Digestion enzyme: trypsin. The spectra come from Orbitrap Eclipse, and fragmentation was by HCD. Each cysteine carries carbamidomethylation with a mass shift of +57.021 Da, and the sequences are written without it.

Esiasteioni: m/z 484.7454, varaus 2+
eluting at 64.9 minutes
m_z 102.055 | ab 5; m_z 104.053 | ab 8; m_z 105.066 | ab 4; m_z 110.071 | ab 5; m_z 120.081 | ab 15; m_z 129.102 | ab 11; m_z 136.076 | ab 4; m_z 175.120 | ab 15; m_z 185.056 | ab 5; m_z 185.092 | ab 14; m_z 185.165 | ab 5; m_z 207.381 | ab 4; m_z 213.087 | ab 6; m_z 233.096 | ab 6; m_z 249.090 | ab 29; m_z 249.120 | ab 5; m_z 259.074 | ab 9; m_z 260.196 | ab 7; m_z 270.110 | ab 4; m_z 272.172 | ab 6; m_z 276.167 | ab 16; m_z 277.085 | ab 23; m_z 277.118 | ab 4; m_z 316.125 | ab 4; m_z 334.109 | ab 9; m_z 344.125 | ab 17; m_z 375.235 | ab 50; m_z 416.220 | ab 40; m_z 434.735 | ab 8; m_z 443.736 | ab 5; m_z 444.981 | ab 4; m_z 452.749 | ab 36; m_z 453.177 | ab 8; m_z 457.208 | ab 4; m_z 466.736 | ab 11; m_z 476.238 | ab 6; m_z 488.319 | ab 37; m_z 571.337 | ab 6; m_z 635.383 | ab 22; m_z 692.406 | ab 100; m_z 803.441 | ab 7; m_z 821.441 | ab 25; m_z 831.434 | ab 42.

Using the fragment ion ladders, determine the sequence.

At charge 2+, a precursor m/z of 484.7454 gives a neutral mass of 967.476 Da.

y-ion ladder, read starting at the C-terminus, from H2O plus a proton (19.018):
y1 175.120: +156.102 = R
y2 276.167: +101.047 = T
y3 375.235: +99.068 = V
y4 488.319: +113.084 = L/I
y5 635.383: +147.064 = F
y6 692.406: +57.023 = G
y7 821.441: +129.035 = E
From the end of the y ladder to the whole peptide (MH+): 147.04 = M(+15.99)

b ions read from the N-terminal end; the starting point is a proton (1.007):
b2 277.085: +276.078 = a gap, perhaps E + M(+15.99)
b3 334.109: +57.024 = G

Peptide: M[+15.9949]EGFIVTR | calculated mass: 967.480 Da. The mass differences alone cannot distinguish L from I.

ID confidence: 0.99
Assignments: {"175.12": "y1", "276.17": "y2", "375.24": "y3", "488.32": "y4", "635.38": "y5", "692.41": "y6", "821.44": "y7", "277.09": "b2", "334.11": "b3", "803.44": "y7-H2O", "213.09": "b2-CH4SO", "259.07": "b2-H2O", "270.11": "b3-CH4SO", "249.09": "a2", "452.75": "precursor-CH4SO(2+)", "476.24": "precursor-NH3(2+)", "102.06": "imm E", "104.05": "imm M", "120.08": "imm F"}